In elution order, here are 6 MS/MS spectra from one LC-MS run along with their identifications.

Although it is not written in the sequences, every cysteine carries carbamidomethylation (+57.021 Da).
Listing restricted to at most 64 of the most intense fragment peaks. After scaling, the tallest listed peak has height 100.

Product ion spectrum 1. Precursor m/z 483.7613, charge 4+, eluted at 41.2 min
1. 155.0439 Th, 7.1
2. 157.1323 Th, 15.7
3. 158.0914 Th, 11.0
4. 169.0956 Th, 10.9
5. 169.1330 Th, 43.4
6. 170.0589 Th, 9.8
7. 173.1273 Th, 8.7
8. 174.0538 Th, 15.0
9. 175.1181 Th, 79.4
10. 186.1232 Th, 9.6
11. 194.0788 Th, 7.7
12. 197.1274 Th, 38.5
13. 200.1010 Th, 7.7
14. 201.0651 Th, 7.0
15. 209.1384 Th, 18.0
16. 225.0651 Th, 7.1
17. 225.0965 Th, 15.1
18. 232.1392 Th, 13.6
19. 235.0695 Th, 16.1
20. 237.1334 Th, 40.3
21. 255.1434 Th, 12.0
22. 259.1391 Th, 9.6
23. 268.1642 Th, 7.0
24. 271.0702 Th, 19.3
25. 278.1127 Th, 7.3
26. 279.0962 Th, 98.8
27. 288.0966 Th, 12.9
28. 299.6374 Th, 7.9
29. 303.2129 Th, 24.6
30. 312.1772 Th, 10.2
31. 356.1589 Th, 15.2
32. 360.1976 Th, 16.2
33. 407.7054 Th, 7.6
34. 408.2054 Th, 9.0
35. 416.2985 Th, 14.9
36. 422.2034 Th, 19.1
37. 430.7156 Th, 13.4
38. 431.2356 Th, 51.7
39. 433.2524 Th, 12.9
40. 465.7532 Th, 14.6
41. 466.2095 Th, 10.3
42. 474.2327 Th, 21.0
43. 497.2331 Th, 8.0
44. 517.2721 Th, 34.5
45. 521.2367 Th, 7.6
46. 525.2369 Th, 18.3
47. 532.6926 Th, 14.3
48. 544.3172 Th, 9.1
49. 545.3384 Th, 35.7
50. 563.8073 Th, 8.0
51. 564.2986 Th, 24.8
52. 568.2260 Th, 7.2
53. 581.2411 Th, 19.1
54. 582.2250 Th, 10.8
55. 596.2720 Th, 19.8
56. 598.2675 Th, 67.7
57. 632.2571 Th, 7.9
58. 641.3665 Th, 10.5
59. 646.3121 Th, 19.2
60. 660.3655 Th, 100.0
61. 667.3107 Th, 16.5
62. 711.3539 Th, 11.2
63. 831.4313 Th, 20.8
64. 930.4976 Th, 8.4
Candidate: HVPVMIEPVVGKEPASSR
Estimated confidence: 99%
Molecular formula: C85H142N24O25S
Precursor mass error: -7.1 ppm
Matched intensity: 24%
Bonds covered: 9 of 17
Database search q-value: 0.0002
Protein's organism: Nitrospira moscoviensis
Order not fixed by the main ion series: H1-V2, P3-V4, I6-E7, P8-V9, G11-K12, P14-S17
Identified fragments:
  175.12 y1
  517.27 y5
  259.14 y5++
  646.31 y6
  831.43 y8
  930.50 y9
  465.75 y9++
  563.81 y11++
  237.13 b2
  433.25 b4
  564.30 b5
  158.09 y1-NH3
  407.71 y8-NH3++
  209.14 a2

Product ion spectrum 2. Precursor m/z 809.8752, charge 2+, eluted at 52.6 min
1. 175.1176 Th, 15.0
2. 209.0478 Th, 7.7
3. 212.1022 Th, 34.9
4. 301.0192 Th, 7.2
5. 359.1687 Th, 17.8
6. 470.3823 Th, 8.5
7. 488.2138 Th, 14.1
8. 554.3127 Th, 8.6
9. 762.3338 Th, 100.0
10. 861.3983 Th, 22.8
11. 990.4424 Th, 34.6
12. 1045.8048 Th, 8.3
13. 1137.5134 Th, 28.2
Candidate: VGNPNFEVPCCAVR
Estimated confidence: 90%
Molecular formula: C68H107N21O21S2
Precursor mass error: -2.1 ppm
Matched intensity: 87%
Bonds covered: 5 of 13
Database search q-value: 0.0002
Protein's organism: Nitrospira moscoviensis
Order not fixed by the main ion series: V1-N5, P9-V13
Identified fragments:
  175.12 y1
  762.33 y6
  861.40 y7
  990.44 y8
  1137.51 y9
  212.10 internal NP
  359.17 internal PNF
  488.21 internal PNFE

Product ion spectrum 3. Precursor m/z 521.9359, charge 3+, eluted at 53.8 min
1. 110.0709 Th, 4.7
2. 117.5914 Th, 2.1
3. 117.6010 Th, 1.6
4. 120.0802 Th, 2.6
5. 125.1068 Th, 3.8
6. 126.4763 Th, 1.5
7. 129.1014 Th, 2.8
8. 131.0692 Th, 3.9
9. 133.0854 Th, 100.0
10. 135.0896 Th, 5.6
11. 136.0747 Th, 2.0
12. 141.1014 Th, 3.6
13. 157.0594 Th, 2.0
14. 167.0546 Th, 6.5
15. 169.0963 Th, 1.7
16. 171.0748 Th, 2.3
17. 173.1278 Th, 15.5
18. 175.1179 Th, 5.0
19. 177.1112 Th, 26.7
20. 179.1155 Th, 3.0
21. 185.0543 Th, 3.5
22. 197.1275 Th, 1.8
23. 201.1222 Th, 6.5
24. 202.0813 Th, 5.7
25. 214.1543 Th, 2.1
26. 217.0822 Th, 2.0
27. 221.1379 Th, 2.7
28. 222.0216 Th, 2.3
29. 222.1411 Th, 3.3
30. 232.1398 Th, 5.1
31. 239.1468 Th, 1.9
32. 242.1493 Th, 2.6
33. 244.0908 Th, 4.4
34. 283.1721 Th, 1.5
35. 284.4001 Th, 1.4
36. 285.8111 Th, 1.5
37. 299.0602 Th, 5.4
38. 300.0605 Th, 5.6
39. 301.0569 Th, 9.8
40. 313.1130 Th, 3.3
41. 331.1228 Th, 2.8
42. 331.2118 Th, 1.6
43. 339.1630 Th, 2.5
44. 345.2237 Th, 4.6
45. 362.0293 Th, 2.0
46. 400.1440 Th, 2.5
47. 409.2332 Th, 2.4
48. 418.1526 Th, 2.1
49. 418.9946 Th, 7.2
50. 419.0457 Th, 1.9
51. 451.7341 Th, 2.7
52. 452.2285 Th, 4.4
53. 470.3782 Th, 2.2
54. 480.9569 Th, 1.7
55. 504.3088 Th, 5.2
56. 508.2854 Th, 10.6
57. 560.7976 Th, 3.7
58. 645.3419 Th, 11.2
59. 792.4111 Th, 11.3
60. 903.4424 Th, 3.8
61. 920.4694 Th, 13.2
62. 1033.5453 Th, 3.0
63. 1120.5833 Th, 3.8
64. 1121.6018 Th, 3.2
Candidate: LSNESIQFHYLGR
Estimated confidence: 90%
Molecular formula: C70H106N20O21
Precursor mass error: +1.1 ppm
Matched intensity: 31%
Bonds covered: 10 of 12
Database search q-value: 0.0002
Protein's organism: Nitrospira moscoviensis
Order not fixed by the main ion series: L1-S2, N3-E4
Identified fragments:
  175.12 y1
  232.14 y2
  345.22 y3
  508.29 y4
  645.34 y5
  792.41 y6
  920.47 y7
  1033.55 y8
  1120.58 y9
  560.80 y9++
  201.12 b2
  903.44 y7-NH3
  452.23 y7-NH3++
  173.13 a2
  313.11 internal SNE-H2O
  331.12 internal SNE
  418.15 internal SNES
  110.07 imm(H)
  120.08 imm(F)
  136.07 imm(Y)

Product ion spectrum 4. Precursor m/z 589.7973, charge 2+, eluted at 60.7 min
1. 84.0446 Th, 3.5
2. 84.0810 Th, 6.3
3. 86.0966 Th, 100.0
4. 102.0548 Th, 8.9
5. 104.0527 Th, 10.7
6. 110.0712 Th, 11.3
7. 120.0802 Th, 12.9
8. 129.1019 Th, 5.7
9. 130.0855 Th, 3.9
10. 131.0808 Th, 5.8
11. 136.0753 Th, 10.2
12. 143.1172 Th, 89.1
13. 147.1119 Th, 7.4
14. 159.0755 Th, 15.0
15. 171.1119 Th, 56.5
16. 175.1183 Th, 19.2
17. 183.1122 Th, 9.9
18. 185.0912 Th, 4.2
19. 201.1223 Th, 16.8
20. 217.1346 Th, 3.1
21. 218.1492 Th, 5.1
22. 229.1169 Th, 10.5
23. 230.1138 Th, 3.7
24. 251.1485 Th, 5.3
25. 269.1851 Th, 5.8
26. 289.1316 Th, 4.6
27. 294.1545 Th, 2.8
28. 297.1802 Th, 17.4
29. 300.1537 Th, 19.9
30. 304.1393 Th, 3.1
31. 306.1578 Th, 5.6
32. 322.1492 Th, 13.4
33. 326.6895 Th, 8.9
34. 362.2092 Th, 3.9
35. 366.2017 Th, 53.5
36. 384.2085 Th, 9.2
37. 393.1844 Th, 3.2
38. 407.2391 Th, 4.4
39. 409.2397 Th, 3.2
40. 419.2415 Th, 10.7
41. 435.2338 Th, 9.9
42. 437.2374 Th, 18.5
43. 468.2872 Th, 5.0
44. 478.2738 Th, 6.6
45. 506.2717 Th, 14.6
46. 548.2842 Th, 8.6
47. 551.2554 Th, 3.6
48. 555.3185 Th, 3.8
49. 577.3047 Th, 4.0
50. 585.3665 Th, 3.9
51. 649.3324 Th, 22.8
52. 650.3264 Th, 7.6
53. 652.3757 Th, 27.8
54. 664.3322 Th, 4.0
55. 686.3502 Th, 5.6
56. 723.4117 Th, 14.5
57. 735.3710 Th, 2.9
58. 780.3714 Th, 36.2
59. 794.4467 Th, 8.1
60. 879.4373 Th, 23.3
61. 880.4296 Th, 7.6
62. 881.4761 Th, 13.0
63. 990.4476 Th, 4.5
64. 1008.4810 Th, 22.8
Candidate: AVEVMTELMR
Estimated confidence: 99%
Molecular formula: C49H87N13O16S2
Precursor mass error: -2.9 ppm
Matched intensity: 54%
Bonds covered: 8 of 9
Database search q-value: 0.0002
Protein's organism: Nitrospira moscoviensis
Order not fixed by the main ion series: A1-V2
Identified fragments:
  175.12 y1
  306.16 y2
  419.24 y3
  548.28 y4
  649.33 y5
  780.37 y6
  879.44 y7
  1008.48 y8
  171.11 b2
  300.15 b3
  289.13 y2-NH3
  143.12 a2
  201.12 internal VE-CO
  229.12 internal VE
  84.04 imm(E-H2O)
  86.10 imm(L/I)
  102.05 imm(E)
  104.05 imm(M)

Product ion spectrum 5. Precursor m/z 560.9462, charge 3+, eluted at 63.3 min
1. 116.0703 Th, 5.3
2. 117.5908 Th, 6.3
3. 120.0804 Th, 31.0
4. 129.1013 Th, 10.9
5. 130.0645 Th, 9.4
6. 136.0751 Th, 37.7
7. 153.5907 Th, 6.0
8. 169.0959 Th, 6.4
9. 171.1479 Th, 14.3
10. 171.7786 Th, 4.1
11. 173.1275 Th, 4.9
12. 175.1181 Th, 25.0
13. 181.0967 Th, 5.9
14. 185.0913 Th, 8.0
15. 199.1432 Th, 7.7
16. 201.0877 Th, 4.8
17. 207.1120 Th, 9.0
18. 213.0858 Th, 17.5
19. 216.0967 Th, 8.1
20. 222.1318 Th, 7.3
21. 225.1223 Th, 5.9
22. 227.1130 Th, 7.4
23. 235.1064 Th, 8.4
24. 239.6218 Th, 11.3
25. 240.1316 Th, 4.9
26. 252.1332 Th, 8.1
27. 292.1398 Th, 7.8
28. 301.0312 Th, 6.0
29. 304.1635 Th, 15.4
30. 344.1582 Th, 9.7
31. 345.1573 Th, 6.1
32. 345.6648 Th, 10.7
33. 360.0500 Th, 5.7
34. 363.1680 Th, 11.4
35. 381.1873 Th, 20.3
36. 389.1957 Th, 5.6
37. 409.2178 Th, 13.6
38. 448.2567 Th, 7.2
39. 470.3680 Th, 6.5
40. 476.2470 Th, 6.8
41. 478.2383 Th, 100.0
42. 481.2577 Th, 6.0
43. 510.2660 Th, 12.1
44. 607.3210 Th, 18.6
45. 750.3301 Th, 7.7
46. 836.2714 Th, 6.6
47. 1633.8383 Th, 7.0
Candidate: FSQILSSVEPDPPGHA
Estimated confidence: 90%
Molecular formula: C75H113N19O25
Precursor mass error: +0.8 ppm
Matched intensity: 43%
Bonds covered: 7 of 15
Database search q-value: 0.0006
Protein's organism: Nitrospira moscoviensis
Order not fixed by the main ion series: F1-S2, L5-E9, P10-D11, P13-G14, H15-A16
Identified fragments:
  227.11 y2
  381.19 y4
  478.24 y5
  239.62 y5++
  345.66 y7++
  235.11 b2
  363.17 b3
  476.25 b4
  345.16 b3-H2O
  207.11 a2
  448.26 a4
  252.13 internal PPG
  292.14 internal PGH
  120.08 imm(F)

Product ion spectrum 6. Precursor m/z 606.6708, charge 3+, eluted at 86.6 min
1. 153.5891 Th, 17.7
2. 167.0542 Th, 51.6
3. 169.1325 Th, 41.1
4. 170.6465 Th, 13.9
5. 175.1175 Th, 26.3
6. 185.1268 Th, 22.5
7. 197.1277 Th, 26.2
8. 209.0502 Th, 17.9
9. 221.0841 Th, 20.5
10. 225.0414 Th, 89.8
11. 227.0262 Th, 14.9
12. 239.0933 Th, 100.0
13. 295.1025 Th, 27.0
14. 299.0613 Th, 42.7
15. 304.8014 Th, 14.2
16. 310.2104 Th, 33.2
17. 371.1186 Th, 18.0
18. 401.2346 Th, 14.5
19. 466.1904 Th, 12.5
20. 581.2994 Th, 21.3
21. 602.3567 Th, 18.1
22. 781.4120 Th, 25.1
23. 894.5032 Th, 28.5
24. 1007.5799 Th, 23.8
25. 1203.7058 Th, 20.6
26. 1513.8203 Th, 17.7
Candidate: EGDSIIPVIITVYKDR
Estimated confidence: 90%
Molecular formula: C82H136N20O26
Precursor mass error: -1.6 ppm
Matched intensity: 28%
Bonds covered: 6 of 15
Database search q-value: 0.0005
Protein's organism: Nitrospira moscoviensis
Order not fixed by the main ion series: E1-I6, P7-V8, T11-V12, Y13-D15
Identified fragments:
  175.12 y1
  581.30 y4
  781.41 y6
  894.50 y7
  1007.58 y8
  1203.71 y10
  602.36 y10++
  371.12 b4-H2O
  310.21 internal IPV

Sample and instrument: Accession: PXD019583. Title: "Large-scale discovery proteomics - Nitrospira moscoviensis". Organism of origin: Nitrospira moscoviensis. Deep discovery proteomics of the nitrite-oxidizing bacterium Nitrospira moscoviensis grown on nitrite in a membrane bioreactor, to confirm expression of a genome-scale metabolic model. A soluble/whole-cell protein digest was split into 8 high pH reversed-phase fractions, and a membrane protein fraction was digested with five protease schemes; each was injected in duplicate. The sample: run type: fraction series; strain: M-1; genome: NZ_CP011801.1; material: cells; medium: NOB mineral salts medium with nitrite; setting: membrane bioreactor, steady state; extract: soluble protein fraction, high pH reversed-phase fractionated; fraction: high pH fraction 5. Digestion of the proteins employed trypsin. These spectra were measured on Q Exactive.